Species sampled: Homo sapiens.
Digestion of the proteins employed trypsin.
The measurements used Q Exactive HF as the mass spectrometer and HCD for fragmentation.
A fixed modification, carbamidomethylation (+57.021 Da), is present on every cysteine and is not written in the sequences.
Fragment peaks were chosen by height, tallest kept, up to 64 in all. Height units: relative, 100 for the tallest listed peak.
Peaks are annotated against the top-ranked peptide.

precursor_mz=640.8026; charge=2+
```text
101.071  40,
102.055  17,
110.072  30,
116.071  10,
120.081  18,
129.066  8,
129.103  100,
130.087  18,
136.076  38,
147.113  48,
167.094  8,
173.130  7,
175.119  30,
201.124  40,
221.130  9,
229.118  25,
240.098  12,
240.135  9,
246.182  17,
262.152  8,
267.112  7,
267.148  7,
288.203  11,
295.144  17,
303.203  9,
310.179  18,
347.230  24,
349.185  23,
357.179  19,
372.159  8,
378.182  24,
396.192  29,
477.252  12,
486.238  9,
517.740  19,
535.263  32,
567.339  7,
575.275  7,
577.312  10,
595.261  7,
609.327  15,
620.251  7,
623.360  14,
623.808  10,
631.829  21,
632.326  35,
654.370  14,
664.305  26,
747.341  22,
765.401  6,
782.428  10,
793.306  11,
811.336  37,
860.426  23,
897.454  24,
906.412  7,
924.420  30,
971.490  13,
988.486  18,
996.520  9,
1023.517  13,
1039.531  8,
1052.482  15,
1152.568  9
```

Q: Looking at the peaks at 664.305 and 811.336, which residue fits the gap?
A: The match is methionine (M) with oxidation: gap 147.031, residue mass 147.035.

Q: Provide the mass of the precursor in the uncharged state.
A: Take the m/z, subtract 1.00728, multiply what remains by 2, and you get 1279.591 Da.

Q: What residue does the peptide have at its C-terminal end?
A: That is arginine (R).

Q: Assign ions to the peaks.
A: Imm-Q at 101.071; Imm-E at 102.055; y1 at 175.119; a2 at 201.124; b2 at 229.118; y2 at 262.152; y3 at 349.185; b3 at 357.179; y8-18(2+) at 517.740; y4 at 535.263; y5 at 664.305; y6-64 at 747.341; y6 at 811.336; y7-64 at 860.426; y7-18 at 906.412; y7 at 924.420; y8-64 at 988.486; y8 at 1052.482

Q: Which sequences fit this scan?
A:
1. VEQLM(ox)EWSSR, probability 0.99

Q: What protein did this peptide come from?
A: Dolichyl-diphosphooligosaccharide--protein glycosyltransferase subunit TUSC3 (TUSC3, Q13454), residues 53 to 62.

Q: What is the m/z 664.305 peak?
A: m/z 664.305: y5, the last 5 residues (EWSSR), charge 1+.

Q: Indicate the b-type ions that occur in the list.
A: b2 and b3.

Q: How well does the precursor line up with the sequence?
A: +3.1 ppm, based on a calculated m/z of 640.8006.